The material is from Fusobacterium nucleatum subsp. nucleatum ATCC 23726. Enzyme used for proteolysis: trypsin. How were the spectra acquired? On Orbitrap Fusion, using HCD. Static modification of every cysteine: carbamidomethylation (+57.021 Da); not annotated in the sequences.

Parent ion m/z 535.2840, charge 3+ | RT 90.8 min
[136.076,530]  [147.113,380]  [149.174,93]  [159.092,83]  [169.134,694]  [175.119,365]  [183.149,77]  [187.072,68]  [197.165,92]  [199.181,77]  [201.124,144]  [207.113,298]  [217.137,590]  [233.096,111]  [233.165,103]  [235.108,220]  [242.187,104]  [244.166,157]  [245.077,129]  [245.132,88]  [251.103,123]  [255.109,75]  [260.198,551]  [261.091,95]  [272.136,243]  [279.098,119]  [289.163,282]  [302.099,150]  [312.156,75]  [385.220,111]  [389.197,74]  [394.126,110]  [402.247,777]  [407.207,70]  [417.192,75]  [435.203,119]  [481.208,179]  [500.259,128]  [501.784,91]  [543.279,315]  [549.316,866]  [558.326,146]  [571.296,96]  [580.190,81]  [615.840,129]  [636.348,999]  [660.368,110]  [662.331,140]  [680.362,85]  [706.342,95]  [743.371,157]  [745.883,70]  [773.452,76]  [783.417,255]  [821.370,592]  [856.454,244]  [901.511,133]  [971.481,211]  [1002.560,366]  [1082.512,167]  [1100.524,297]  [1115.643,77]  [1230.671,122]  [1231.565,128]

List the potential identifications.
IMEN(+0.98)LTQIREDIK
Chance of being right: 0.99

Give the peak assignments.
  549.316 y9-H2O++
  217.137 a2
  260.198 y2
  147.113 y1
  1002.560 y8
  558.326 y9++
  901.511 y7
  615.840 y10++
  1230.671 y10
  660.368 y5
  242.187 y2-H2O
  501.784 y8++
  245.132 b2
  680.362 y11++
  1115.643 y9
  773.452 y6
  745.883 y12++

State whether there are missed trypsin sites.
1, located after R9.

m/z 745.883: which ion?
At m/z 745.883: y12++, corresponding to the last 12 residues (MENLTQIREDIK), charge 2+.

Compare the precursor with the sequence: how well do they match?
The calculated m/z comes out at 535.2835, for an error of +0.9 ppm.